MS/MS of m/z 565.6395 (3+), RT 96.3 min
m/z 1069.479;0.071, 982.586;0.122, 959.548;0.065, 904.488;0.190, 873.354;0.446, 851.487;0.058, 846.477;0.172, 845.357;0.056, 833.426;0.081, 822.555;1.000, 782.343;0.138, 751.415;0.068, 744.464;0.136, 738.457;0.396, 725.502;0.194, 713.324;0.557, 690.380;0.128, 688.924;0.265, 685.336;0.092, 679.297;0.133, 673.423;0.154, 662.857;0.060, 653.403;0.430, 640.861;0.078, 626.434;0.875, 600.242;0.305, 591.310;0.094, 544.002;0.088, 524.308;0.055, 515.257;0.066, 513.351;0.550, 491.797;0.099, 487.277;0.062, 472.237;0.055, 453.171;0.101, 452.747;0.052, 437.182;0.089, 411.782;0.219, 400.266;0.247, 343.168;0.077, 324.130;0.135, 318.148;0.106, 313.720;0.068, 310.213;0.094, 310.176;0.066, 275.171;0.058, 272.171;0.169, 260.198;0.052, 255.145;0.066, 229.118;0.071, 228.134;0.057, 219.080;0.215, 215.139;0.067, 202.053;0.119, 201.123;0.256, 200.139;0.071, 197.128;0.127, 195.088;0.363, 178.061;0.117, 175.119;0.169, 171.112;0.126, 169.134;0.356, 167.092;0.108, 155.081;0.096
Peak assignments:
| m/z | ion |
|---|---|
| 175.119 | y(1) +R |
| 272.171 | y(2) +P |
| 400.266 | y(3) +K |
| 513.351 | y(4) +I |
| 626.434 | y(5) +L |
| 313.720 | y(5)++ |
| 725.502 | y(6) +V |
| 822.555 | y(7) +P |
| 411.782 | y(7)++ |
| 982.586 | y(8) +C(cam) |
| 491.797 | y(8)++ |
| 195.088 | b(2) +GH |
| 324.130 | b(3) +E |
| 453.171 | b(4) +E |
| 600.242 | b(5) +F |
| 713.324 | b(6) +L |
| 873.354 | b(7) +C(cam) |
| 437.182 | b(7)++ |
| 1069.479 | b(9) +PV |
| 255.145 | y(2)-NH3 |
| 167.092 | a(2) |
| 845.357 | a(7) |
| 169.134 | int PV-CO |
| 197.128 | int PV |
| 310.213 | int PVL |
Best match: GHEEFLC(cam)PVLIKPR (secure)
Mods: carbamidomethylation on C7
Theoretical neutral mass: 1693.8974 Da
Precursor mass error: -0.4 ppm
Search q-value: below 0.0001
Protein: Probable inorganic carbon transporter subunit DabA (dabA, O67026)
Taxon: Aquifex aeolicus
Residues whose order the peaks leave open: G1-H2

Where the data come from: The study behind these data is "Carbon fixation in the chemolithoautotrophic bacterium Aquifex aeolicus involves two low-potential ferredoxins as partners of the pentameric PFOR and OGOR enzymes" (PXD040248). Species sampled: Aquifex aeolicus. The sample: strain: VF5; material: cells; medium: SME mineral medium with thiosulfate under H2/CO2; time: late exponential phase; extract: total protein extract (5% SDS), S-Trap digestion. Proteolysis was carried out with trypsin. MS2 spectra: HCD, acquired on Q Exactive.